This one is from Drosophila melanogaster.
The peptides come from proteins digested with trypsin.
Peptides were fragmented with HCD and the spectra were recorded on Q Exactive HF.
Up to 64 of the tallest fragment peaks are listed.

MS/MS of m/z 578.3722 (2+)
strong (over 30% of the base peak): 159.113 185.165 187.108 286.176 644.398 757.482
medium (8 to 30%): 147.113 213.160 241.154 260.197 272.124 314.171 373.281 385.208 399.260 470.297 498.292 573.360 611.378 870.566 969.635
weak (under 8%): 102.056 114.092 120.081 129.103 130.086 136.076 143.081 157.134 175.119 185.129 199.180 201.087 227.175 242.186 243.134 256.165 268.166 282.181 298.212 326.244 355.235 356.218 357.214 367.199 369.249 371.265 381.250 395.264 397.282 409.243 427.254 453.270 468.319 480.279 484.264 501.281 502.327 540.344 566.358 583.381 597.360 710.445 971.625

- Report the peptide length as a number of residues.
  Residues: 11.

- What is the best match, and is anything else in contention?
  {"SVVILAAELLK": "secure"}

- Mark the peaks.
  a2 at 159.113, b2 at 187.108, b3 at 286.176, y7 at 757.482, y6 at 644.398, internal VI-CO at 185.165, y8 at 870.566, internal LAAE at 385.208, y9 at 969.635, internal VI at 213.160, y5 at 573.360, internal AAE at 272.124, y3 at 373.281, y2 at 260.197, internal AEL at 314.171, y1 at 147.113, b4 at 399.260, y1-H2O at 129.103, y4 at 502.327, internal IL at 227.175, internal IL-CO at 199.180, internal ILA at 298.212, internal AELL at 427.254, internal AA at 143.081, internal AE at 201.087, y1-NH3 at 130.086, internal LAA at 256.165, internal EL at 243.134, internal VIL at 326.244, b6 at 583.381, internal LA at 185.129, internal VILA at 397.282, internal ILAA at 369.249, a4 at 371.265, b3-H2O at 268.166, immonium E at 102.056, b4-H2O at 381.250, y2-H2O at 242.186, internal ELL at 356.218, internal LA-CO at 157.134

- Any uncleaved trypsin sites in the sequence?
  Count: 0.

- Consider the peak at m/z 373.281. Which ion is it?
  Identity of m/z 373.281: y3 - the last 3 residues (LLK), charge 1+.

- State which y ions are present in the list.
  y1, y2, y3, y4, y5, y6, y7, y8 and y9.

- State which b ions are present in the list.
  b2, b3, b4 and b6.